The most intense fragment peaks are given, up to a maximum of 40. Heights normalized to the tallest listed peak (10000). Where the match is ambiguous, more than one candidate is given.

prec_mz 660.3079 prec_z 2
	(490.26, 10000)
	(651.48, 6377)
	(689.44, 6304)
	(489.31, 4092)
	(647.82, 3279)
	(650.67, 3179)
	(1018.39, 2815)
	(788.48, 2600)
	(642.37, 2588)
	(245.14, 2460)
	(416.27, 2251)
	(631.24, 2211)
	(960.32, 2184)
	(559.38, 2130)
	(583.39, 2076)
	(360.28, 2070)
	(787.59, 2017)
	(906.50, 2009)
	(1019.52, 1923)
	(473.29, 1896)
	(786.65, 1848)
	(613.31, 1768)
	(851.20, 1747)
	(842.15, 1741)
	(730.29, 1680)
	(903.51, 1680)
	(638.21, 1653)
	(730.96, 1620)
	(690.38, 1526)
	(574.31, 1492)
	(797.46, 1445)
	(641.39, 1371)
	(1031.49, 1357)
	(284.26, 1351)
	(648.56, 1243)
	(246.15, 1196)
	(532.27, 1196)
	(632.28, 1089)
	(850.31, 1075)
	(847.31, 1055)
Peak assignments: 360.28 y(3) +ANR, 473.29 y(4) +L, 574.31 y(5) +T, 689.44 y(6) +D, 788.48 y(7) +V, 903.51 y(8) +D, 1018.39 y(9) +D, 559.38 y(10) 2+ +V, 532.27 b(5), 631.24 b(6) +V, 847.31 b(8) +DT, 960.32 b(9) +L, 1031.49 b(10) +A, 284.26 b(3)-H2O, 613.31 b(6)-H2O, 651.48 precursor-H2O 2+, 632.28 b(6) isotope, 690.38 y(6) isotope, 1019.52 y(9) isotope
Ranked matches:
1. DSVDDVDTLANR - 99%
Calculated monoisotopic mass: 1318.6001 Da; Precursor mass error: +0.9 ppm; Intensity explained: 46%; Backbone bonds with an ion: 9 of 11; Measured neutral mass: 1318.601 Da; Order not shown by the fragments: D1-S2, N11-R12

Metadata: Species in the dataset: Bathymodiolus thermophilus and Bathymodiolus azoricus. Experimental condition: material: gill tissue. The peptides come from proteins digested with trypsin. MS2 resolution: low (0.5 m/z tolerance).